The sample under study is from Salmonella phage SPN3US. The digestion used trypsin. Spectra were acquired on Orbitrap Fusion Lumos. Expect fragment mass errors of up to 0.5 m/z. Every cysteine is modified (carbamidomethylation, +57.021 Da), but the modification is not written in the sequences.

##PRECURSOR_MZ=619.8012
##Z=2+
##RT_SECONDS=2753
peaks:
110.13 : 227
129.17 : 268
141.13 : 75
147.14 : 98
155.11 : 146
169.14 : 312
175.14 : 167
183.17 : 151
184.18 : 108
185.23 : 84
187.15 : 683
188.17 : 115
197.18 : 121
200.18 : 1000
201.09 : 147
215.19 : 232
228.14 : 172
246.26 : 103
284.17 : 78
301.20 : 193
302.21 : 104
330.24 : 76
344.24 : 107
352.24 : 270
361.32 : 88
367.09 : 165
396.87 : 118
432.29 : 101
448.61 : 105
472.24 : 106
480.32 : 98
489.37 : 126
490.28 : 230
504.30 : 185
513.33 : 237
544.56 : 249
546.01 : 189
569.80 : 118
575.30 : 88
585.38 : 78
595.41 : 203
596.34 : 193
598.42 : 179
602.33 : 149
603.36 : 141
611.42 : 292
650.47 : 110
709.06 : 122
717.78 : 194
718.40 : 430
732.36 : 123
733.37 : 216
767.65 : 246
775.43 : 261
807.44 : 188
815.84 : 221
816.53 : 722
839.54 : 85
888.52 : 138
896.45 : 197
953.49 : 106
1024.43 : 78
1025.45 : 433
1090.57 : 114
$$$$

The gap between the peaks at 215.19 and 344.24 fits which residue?
A gap of 129.05 fits glutamate (E), residue mass 129.04.

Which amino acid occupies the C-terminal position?
The residue is arginine (R).

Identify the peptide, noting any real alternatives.
TIEYHYWAR
P(correct): 0.99

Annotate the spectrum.
110.13 (Imm-H); 175.14 (y1); 187.15 (a2); 197.18 (b2-H2O); 215.19 (b2); 228.14 (y2-H2O); 246.26 (y2); 344.24 (b3); 432.29 (y3); 489.37 (b4-H2O); 595.41 (y4); 732.36 (y5); 807.44 (b6); 1024.43 (y7)

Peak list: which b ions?
b2, b3 and b6.

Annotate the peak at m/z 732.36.
At m/z 732.36 the ion is y5, which denotes the last 5 residues (HYWAR), charge 1+.

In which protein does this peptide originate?
Uncharacterized protein (SPN3US_0232, G5DEX5), residues 180 to 188.